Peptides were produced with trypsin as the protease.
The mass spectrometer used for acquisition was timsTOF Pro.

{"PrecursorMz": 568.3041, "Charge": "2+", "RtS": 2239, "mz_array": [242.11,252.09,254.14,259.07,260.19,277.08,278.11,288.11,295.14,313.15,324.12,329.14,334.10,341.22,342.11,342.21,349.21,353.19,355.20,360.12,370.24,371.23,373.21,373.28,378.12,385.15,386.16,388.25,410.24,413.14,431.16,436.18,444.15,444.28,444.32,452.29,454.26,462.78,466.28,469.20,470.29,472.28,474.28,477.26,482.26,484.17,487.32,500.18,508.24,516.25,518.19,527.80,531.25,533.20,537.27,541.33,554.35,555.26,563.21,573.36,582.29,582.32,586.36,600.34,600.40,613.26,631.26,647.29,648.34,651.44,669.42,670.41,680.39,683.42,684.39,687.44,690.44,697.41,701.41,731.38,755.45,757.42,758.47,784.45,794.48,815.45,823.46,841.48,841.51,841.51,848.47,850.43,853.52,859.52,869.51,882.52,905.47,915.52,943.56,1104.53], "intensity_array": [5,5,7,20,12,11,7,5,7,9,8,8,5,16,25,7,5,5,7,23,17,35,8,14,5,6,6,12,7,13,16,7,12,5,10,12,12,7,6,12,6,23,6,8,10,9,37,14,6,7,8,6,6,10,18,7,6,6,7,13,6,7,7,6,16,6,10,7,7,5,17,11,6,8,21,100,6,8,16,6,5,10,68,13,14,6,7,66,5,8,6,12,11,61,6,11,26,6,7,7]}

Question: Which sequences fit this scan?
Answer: EM(ox)TASLVQLK, very high

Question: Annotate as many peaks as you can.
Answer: [(259.07, "b2-H2O"), (260.19, "y2"), (277.08, "b2"), (341.22, "internal LVQ"), (360.12, "b3-H2O"), (370.24, "y3-H2O"), (371.23, "y3-NH3"), (373.21, "internal TASL"), (388.25, "y3"), (431.16, "b4-H2O"), (470.29, "y4-NH3"), (487.32, "y4"), (518.19, "b5-H2O"), (600.40, "y5"), (669.42, "y6-H2O"), (670.41, "y6-NH3"), (687.44, "y6"), (758.47, "y7"), (841.51, "y8-H2O"), (859.52, "y8")]

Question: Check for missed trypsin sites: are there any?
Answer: None present.

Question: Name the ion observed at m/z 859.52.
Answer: m/z 859.52: y8, the last 8 residues (TASLVQLK), charge 1+.